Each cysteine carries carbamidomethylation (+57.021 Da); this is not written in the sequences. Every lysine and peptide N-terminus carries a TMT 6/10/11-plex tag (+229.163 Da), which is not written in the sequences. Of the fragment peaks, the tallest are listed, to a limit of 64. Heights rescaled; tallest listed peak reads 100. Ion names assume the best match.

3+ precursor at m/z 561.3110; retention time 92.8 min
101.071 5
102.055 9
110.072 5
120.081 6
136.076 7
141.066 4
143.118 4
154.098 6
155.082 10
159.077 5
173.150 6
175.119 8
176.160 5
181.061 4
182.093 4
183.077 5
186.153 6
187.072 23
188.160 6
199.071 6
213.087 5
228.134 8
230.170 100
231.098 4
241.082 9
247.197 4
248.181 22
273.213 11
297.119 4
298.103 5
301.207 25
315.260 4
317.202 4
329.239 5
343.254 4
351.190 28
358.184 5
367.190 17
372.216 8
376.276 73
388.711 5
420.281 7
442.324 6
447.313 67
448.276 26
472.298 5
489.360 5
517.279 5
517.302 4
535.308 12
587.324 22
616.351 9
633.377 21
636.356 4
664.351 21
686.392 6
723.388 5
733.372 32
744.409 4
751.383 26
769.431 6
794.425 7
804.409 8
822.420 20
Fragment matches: {"376.276": "y1 +K", "447.313": "y2 +A", "633.377": "y4 +AD", "301.207": "b1 +A", "448.276": "b2 +F", "535.308": "b3 +S", "664.351": "b4 +E", "751.383": "b5 +S", "822.420": "b6 +A", "616.351": "y4-NH3", "744.409": "y5-NH3", "372.216": "y5-H2O++", "517.302": "b3-H2O", "733.372": "b5-H2O", "804.409": "b6-H2O", "273.213": "a1", "420.281": "a2", "636.356": "a4", "723.388": "a5", "794.425": "a6", "141.066": "internal SA-H2O", "159.077": "internal SA", "187.072": "internal AD", "228.134": "internal VQ", "101.071": "Q immonium", "102.055": "E immonium", "120.081": "F immonium", "230.170": "whole tag"}
Possible peptides:
* AFSESAVQADAK: confident, 99%
Elemental formula: C68[13C]8H122N16[15N]2O24
Cleavages seen: 9 of 11
Measured neutral mass: 1680.911 Da
Order taken from the database: V7-Q8, A9-D10

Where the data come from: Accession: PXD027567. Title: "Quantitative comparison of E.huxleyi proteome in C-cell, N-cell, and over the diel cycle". The sample material stems from Emiliania huxleyi. The proteins had been digested by trypsin. Fragmentation: HCD; instrument: Q Exactive HF.